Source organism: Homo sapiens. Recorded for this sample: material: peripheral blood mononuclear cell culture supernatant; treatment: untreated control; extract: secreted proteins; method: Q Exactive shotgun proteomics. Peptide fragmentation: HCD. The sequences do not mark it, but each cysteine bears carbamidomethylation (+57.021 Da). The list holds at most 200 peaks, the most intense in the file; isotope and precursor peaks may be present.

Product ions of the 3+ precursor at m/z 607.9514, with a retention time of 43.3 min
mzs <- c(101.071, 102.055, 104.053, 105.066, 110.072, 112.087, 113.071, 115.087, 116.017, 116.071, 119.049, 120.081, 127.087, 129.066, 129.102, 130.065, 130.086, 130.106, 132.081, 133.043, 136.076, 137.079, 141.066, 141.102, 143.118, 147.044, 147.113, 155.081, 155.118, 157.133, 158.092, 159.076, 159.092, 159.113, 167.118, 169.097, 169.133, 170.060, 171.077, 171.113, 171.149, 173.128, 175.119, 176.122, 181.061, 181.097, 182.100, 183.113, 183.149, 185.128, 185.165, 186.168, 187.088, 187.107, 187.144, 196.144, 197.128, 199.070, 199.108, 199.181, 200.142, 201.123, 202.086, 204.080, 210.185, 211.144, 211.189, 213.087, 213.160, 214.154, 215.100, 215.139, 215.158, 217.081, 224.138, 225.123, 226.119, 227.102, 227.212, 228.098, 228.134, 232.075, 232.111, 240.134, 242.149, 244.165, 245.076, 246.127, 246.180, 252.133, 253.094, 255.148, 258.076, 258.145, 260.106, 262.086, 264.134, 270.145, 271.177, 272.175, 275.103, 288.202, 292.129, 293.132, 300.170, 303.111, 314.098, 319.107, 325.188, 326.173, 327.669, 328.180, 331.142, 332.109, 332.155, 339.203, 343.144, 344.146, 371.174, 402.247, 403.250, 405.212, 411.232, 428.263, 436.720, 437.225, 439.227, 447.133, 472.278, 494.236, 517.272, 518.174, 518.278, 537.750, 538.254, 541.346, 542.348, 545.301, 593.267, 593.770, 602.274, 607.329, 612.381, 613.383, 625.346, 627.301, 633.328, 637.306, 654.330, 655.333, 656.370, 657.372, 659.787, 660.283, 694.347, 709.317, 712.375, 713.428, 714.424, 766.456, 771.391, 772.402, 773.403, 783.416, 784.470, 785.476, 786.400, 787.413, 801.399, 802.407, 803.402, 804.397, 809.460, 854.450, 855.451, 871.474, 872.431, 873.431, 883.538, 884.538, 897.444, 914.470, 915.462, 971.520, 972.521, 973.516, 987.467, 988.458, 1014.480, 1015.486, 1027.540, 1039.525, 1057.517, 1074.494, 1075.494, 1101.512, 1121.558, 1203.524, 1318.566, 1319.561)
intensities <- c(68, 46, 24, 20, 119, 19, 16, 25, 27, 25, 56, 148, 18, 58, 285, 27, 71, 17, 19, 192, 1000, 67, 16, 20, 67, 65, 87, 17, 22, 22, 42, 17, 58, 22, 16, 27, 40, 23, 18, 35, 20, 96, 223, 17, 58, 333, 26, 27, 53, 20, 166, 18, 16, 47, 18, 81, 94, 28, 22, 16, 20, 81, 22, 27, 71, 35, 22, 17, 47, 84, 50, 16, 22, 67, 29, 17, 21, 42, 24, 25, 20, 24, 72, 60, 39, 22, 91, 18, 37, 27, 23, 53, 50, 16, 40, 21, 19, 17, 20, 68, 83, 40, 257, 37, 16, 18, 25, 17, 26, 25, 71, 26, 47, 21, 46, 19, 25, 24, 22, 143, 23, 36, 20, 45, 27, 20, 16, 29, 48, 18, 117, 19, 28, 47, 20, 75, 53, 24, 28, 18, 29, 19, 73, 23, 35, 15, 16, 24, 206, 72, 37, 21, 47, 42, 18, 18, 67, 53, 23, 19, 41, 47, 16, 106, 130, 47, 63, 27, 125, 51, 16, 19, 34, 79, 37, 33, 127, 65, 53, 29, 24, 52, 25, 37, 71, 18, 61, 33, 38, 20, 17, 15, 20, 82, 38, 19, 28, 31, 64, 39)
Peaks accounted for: 175.119 (y1) | 288.202 (y2) | 402.247 (y3) | 517.272 (y4) | 654.330 (y5) | 327.669 (y5++) | 801.399 (y6) | 872.431 (y7) | 436.720 (y7++) | 987.467 (y8) | 494.236 (y8++) | 1074.494 (y9) | 537.750 (y9++) | 1203.524 (y10) | 602.274 (y10++) | 1318.566 (y11) | 659.787 (y11++) | 709.317 (y12++) | 292.129 (b2) | 405.212 (b3) | 158.092 (y1-NH3) | 271.177 (y2-NH3) | 637.306 (y5-NH3) | 593.267 (y10-H2O++) | 275.103 (b2-NH3) | 264.134 (a2) | 314.098 (DES-H2O internal) | 332.109 (DES internal) | 344.146 (VDE internal) | 447.133 (DESD internal) | 101.071 (imm Q) | 102.055 (imm E) | 110.072 (imm H) | 112.087 (imm R-NH3) | 120.081 (imm F) | 136.076 (imm Y) | 137.079 (imm Y iso1) | 176.122 (y1 iso1) | 293.132 (b2 iso1) | 403.250 (y3 iso1) | 437.225 (y7++ iso1) | 518.278 (y4 iso1) | 538.254 (y9++ iso1) | 593.770 (y10-H2O++ iso1) | 655.333 (y5 iso1) | 660.283 (y11++ iso1) | 802.407 (y6 iso1) | 873.431 (y7 iso1) | 1075.494 (y9 iso1) | 1319.561 (y11 iso1)
Proposed sequence: YQLVDESDAFHDNLR
Posterior probability: 99%
Mods: none
Theoretical neutral mass: 1820.8329 Da
Error: -0.3 ppm